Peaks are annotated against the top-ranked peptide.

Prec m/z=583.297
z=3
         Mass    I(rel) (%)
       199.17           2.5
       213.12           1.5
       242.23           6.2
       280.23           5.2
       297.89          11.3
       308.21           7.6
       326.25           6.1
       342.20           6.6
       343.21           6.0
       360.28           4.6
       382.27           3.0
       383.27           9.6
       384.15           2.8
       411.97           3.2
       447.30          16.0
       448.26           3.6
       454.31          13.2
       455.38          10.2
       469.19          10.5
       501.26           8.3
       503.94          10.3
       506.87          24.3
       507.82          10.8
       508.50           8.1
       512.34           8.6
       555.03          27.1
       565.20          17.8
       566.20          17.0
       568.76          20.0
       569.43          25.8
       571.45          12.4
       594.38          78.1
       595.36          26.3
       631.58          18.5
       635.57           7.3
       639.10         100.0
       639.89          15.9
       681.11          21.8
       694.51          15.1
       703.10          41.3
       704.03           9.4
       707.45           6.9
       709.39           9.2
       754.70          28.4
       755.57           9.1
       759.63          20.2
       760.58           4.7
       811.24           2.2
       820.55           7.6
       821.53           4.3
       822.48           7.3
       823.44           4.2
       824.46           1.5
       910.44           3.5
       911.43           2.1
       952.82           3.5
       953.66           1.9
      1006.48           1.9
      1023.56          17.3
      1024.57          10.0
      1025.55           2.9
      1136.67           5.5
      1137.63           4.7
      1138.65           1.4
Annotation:
* 360.28 = y3
* 447.30 = y4
* 594.38 = y5
* 297.89 = y5²⁺
* 707.45 = y6
* 820.55 = y7
* 639.10 = y10²⁺
* 703.10 = y11²⁺
* 469.19 = y11³⁺
* 759.63 = y12²⁺
* 506.87 = y12³⁺
* 342.20 = y3-H2O
* 326.25 = b3-H2O
* 454.31 = b4-H2O
* 910.44 = b7-H2O
* 1023.56 = b8-H2O
* 512.34 = b8-H2O²⁺
* 1136.67 = b9-H2O
* 568.76 = b9-H2O²⁺
* 448.26 = y4+i
* 595.36 = y5+i
* 821.53 = y7+i
* 1024.57 = b8-H2O+i
* 1137.63 = b9-H2O+i
Leading candidate: ETLQDFH[Carbamidomethyl]LIFSNAR
Confidence: 85%
Modified residues: carbamidomethylation on H7
Calculated mass: 1746.8689 Da
Explained intensity: 55%
Backbone bonds with an ion: 8 of 13
From protein: Transcription regulatory protein SNF2 (SNF2, P22082)
Protein positions: 1615-1628
Organism: Saccharomyces cerevisiae
Neutral mass: 1746.869 Da

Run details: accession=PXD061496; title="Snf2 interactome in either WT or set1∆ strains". Source species: Saccharomyces cerevisiae. Sample details: material: Snf2-GFP affinity purification; extract: GFP nanobody pull-down, in-gel trypsin digest. Proteins were digested with trypsin. Instrument | Orbitrap Fusion. Fragments were measured at unit resolution, so match them within 0.5 m/z.